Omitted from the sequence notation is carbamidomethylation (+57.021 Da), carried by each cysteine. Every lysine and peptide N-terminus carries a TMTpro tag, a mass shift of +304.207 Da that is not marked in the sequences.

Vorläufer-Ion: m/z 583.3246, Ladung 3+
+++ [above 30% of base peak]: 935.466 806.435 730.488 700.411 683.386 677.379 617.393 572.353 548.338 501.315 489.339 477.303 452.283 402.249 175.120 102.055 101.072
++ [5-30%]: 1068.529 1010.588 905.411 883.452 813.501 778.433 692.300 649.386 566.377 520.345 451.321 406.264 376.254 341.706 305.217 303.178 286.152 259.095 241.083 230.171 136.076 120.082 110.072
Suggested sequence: TAAEEELQAVVQR
Match confidence: near certain, 99%
Close rivals: none found
Formula: C68[13C]7H127N19[15N]2O26
Monoisotopic mass: 1746.9437 Da
Precursor mass error: +4.7 ppm
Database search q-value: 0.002
Annotated peaks: 175.120 (y1); 303.178 (y2); 402.249 (y3); 501.315 (y4); 572.353 (y5); 700.411 (y6); 813.501 (y7); 406.264 (b1); 477.303 (b2); 548.338 (b3); 677.379 (b4); 806.435 (b5); 935.466 (b6); 286.152 (y2-NH3); 683.386 (y6-NH3); 520.345 (a3); 649.386 (a4); 778.433 (a5); 241.083 (internal EE-H2O); 259.095 (internal EE); 101.072 (immonium Q); 102.055 (immonium E); 305.217 (cleaved tag)

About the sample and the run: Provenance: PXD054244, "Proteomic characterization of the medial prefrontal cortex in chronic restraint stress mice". The biological material was derived from Mus musculus. Recorded for this sample: material: medial prefrontal cortex. For digestion, trypsin was used. MS used: Orbitrap Fusion Lumos.